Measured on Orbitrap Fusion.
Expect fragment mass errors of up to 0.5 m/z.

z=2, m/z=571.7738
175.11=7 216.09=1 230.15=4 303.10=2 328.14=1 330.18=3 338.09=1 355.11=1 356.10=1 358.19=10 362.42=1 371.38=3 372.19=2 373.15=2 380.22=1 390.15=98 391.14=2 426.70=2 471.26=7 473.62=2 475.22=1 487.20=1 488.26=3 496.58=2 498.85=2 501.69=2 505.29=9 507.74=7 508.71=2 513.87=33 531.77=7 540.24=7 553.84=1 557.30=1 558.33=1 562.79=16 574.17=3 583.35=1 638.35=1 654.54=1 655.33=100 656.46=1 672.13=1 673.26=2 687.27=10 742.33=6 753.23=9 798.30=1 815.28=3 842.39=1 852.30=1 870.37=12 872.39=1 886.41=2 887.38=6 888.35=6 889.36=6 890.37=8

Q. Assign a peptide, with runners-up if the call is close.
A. [TMT6plex]-QLS[Phospho]DSQR (secure)

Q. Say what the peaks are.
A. y1 (175.11), a1 (330.18), b1 (358.19), y3 (390.15), y3 isotope (391.14), b2 (471.26), y4-NH3 (488.26), y4 (505.29), b3-H3PO4 (540.24), p-H2O++ (562.79), y5-H3PO4 (574.17), b4-H3PO4 (655.33), b4-H3PO4 isotope (656.46), y6-H3PO4 (687.27), b5-H3PO4 (742.33), b4 (753.23), b6-H3PO4 (870.37)

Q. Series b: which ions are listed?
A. b1, b2 and b4.